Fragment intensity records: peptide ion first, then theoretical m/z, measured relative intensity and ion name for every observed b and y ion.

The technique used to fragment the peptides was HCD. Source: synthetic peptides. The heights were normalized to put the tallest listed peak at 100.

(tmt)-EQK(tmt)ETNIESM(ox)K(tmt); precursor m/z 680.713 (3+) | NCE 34
359.213 <17.86> [b1]
376.276 <21.42> [y1]
422.768 <14.28> [b3(2+)]
487.290 <46.44> [b4(2+)]
523.311 <7.14> [y2]
537.813 <32.15> [b5(2+)]
594.835 <100.00> [b6(2+)]
610.343 <25.00> [y3]
651.377 <85.69> [b7(2+)]
715.898 <89.31> [b8(2+)]
739.386 <28.56> [y4]
759.414 <25.00> [b9(2+)]
777.434 <3.57> [y9(2+)]
832.932 <10.71> [b10(2+)]
841.463 <10.71> [y10(2+)]
852.470 <7.14> [y5]
966.513 <3.57> [y6]
1067.560 <3.57> [y7]

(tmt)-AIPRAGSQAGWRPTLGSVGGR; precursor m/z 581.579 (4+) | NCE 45
159.092 <77.00> [immonium W]
175.119 <74.02> [y1]
232.140 <8.00> [y2]
238.135 <3.00> [y5(2+)]
289.162 <13.00> [y3]
301.207 <74.02> [b1]
334.226 <13.00> [b4(2+)]
388.230 <15.00> [y4]
414.291 <100.00> [b2]
441.772 <9.00> [b7(2+)]
475.262 <11.00> [y5]
494.283 <5.00> [b12(3+)]
500.288 <3.00> [y10(2+)]
505.801 <23.00> [b8(2+)]
532.284 <47.00> [y6]
541.319 <15.00> [b9(2+)]
560.316 <8.00> [b14(3+)]
569.830 <41.99> [b10(2+)]
593.328 <4.00> [y11(2+)]
617.018 <7.00> [b16(3+)]
621.839 <11.00> [y12(2+)]
637.342 <14.00> [y19(3+)]
645.368 <30.00> [y7]
646.029 <10.00> [b17(3+)]
657.357 <18.99> [y13(2+)]
662.870 <15.00> [b11(2+)]
675.036 <5.00> [y20(3+)]
717.066 <5.00> [b20(3+)]
721.387 <9.00> [y14(2+)]
746.416 <25.00> [y8]
764.903 <6.00> [y15(2+)]
793.413 <11.00> [y16(2+)]
828.932 <16.00> [y17(2+)]
843.468 <87.01> [y9]
896.513 <7.00> [b15(2+)]
1138.653 <9.00> [b10]

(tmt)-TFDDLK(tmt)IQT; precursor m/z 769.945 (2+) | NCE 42
331.218 <24.00> [b1]
478.286 <9.00> [b2]
589.845 <24.00> [b6(2+)]
593.313 <43.99> [b3]
646.387 <5.00> [b7(2+)]
708.340 <100.00> [b4]
710.416 <2.00> [b8(2+)]
718.466 <9.00> [y4]
821.424 <22.00> [b5]
831.550 <11.00> [y5]
946.577 <6.00> [y6]
1061.604 <3.00> [y7]
1208.672 <2.00> [y8]

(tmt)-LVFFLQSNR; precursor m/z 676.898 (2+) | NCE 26
175.119 <43.99> [y1]
289.162 <5.00> [y2]
343.254 <100.00> [b1]
376.194 <16.00> [y3]
442.323 <77.00> [b2]
504.252 <11.00> [y4]
589.391 <27.00> [b3]
617.337 <16.00> [y5]
736.460 <45.00> [b4]
764.405 <24.00> [y6]
849.544 <33.01> [b5]
911.473 <68.02> [y7]
977.602 <35.01> [b6]
1010.542 <85.01> [y8]
1064.634 <9.00> [b7]
1178.677 <21.00> [b8]

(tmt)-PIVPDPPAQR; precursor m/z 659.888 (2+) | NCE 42
175.119 <26.00> [y1]
303.178 <2.00> [y2]
327.223 <2.00> [b1]
374.215 <2.00> [y3]
440.307 <31.01> [b2]
471.267 <4.00> [y4]
539.375 <21.00> [b3]
568.320 <100.00> [y5]
751.455 <16.00> [b5]

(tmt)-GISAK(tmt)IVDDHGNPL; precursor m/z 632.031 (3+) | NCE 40
229.155 <81.01> [y2]
287.192 <7.00> [b1]
343.198 <2.00> [y3]
400.276 <7.00> [b2]
458.305 <27.00> [b5(2+)]
487.308 <4.00> [b3]
514.847 <20.00> [b6(2+)]
558.345 <4.00> [b4]
564.381 <12.00> [b7(2+)]
621.895 <35.01> [b8(2+)]
679.408 <100.00> [b9(2+)]
747.938 <5.00> [b10(2+)]
776.448 <4.00> [b11(2+)]
833.470 <4.00> [b12(2+)]
915.603 <2.00> [b5]
1028.687 <1.00> [b6]